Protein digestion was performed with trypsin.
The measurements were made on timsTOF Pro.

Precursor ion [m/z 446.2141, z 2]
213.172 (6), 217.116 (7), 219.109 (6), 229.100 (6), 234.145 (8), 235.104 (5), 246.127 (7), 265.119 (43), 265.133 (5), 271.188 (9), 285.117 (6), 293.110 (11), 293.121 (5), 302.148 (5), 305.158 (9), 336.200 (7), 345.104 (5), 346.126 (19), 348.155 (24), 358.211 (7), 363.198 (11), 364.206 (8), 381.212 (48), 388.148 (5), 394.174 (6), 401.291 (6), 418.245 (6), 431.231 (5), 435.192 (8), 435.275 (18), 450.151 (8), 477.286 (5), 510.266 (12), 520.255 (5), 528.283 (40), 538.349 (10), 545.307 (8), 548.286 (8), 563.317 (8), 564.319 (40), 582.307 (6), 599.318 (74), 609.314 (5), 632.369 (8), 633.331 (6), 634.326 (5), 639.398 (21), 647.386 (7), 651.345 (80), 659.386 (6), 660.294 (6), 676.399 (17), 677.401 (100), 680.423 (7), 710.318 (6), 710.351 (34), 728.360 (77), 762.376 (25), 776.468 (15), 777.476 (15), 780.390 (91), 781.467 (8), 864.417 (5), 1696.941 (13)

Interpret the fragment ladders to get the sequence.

The precursor at m/z 446.2141 with charge 2+ has a neutral mass of 890.414 Da.

y ladder as read from the C-terminus, with water plus a proton (19.018) as the base:
y2 234.145: +215.127 = a gap that fits K + S (order open)
y3 381.212: +147.067 = F
y4 528.283: +147.071 = F
y5 599.318: +71.035 = A
y6 728.360: +129.042 = E
From the end of the y ladder to the whole peptide (MH+): 163.06 = Y

Result: YEAFF<215.127>, incomplete where a mass is shown.

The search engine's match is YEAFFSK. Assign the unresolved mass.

215.127: SK, 215.127 by calculation
The whole peptide comes to 890.417 Da, against 890.414 measured.

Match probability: 0.99
Explained peaks:
217.116 y2-NH3
234.145 y2
265.119 a2
293.110 b2
348.155 internal-EAF
363.198 y3-H2O
381.212 y3
510.266 y4-H2O
528.283 y4
599.318 y5
710.351 y6-H2O
728.360 y6